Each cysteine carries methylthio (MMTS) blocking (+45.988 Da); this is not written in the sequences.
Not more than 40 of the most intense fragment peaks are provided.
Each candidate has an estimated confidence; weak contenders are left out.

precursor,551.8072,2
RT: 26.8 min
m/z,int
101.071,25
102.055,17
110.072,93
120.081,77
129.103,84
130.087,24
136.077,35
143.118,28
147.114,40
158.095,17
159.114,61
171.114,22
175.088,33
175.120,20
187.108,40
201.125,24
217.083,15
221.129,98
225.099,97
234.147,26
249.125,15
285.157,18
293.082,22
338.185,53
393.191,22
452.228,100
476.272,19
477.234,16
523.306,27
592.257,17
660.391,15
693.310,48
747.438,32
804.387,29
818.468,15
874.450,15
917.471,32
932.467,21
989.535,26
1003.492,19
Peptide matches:
- LGNASAITIDK, probability 0.99
Molecular formula: C47H83N13O17
Monoisotopic mass: 1101.6030 Da
Precursor error: -2.8 ppm
Intensity explained: 26%
Cleavages seen: 7 of 10
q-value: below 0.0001
Species: Saccharomyces cerevisiae
Precursor neutral mass: 1101.600 Da
Assigned peaks: 147.114: y1, 476.272: y4, 660.391: y6, 747.438: y7, 818.468: y8, 989.535: y10, 171.114: b2, 285.157: b3, 129.103: y1-H2O, 130.087: y1-NH3, 338.185: b4-H2O, 143.118: a2

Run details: Organism(s): Saccharomyces cerevisiae. Experimental condition: material: mitochondria; method: Orbitrap Exploris 480, DDA positive mode. The protein sample was treated with trypsin for digestion.